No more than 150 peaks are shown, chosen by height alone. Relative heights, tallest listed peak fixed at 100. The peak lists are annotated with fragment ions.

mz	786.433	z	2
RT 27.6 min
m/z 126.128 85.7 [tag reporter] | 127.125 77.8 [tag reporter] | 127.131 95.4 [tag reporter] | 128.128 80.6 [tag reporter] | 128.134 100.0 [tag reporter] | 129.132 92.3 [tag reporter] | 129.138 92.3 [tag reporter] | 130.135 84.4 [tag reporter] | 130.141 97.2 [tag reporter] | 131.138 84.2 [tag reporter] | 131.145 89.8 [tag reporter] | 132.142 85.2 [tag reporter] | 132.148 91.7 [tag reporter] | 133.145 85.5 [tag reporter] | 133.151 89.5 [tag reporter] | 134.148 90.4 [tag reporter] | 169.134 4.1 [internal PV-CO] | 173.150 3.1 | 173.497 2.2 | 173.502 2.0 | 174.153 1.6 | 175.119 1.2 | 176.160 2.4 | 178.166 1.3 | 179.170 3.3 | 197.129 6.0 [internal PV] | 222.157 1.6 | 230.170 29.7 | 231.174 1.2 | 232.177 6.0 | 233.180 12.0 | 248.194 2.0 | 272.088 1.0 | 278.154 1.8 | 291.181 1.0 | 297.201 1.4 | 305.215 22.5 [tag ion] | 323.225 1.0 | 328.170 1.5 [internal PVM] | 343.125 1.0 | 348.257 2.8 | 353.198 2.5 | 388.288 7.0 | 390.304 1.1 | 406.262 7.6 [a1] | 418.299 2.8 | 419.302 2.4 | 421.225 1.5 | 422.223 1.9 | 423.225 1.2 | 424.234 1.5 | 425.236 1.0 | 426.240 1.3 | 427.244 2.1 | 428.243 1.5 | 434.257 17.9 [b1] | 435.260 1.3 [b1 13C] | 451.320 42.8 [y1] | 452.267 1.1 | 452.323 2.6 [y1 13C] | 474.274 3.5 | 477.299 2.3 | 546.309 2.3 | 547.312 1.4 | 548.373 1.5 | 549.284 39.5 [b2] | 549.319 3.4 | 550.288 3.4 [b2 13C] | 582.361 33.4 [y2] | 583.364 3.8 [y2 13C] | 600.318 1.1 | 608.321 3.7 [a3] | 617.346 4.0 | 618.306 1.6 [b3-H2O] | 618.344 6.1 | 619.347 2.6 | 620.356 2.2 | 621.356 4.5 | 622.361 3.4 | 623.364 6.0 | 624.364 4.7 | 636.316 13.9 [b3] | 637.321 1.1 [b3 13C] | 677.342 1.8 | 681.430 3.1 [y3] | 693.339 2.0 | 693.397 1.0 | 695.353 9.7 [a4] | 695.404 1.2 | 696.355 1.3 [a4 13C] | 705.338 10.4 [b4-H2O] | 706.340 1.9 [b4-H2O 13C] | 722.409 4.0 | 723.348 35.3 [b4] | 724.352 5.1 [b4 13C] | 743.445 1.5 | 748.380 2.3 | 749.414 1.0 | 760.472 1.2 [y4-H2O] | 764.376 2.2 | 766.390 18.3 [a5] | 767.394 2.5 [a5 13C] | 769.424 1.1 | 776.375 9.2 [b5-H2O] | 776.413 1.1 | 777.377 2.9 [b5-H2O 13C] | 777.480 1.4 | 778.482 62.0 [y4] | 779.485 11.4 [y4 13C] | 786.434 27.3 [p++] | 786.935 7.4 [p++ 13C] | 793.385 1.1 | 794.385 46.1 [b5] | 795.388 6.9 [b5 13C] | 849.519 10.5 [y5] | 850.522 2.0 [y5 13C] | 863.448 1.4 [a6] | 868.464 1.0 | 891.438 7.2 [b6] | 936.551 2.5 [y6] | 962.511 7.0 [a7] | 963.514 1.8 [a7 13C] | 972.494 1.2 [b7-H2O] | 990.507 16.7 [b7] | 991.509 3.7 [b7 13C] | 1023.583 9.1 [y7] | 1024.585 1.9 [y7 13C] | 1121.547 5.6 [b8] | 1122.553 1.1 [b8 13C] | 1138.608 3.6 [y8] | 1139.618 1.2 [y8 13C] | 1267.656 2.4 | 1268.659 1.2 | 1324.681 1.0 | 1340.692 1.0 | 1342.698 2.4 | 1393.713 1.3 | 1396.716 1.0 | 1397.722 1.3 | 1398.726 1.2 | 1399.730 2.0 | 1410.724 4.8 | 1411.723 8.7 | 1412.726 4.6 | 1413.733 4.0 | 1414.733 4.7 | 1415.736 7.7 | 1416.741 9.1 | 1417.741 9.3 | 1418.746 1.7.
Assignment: (tmtpro)-EDSSAPVMK(tmtpro)
Chance of being right: 99%
Theoretical neutral mass: 1570.8522 Da; Matched intensity: 89%; Observed mass: 1570.851 Da; Residues whose order the peaks leave open: none

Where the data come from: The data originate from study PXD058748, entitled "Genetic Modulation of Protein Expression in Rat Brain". The sample was prepared from Rattus norvegicus. Recorded for this sample: material: whole brain. Digestion enzyme: trypsin. Instrument = Orbitrap Fusion; fragmentation = HCD.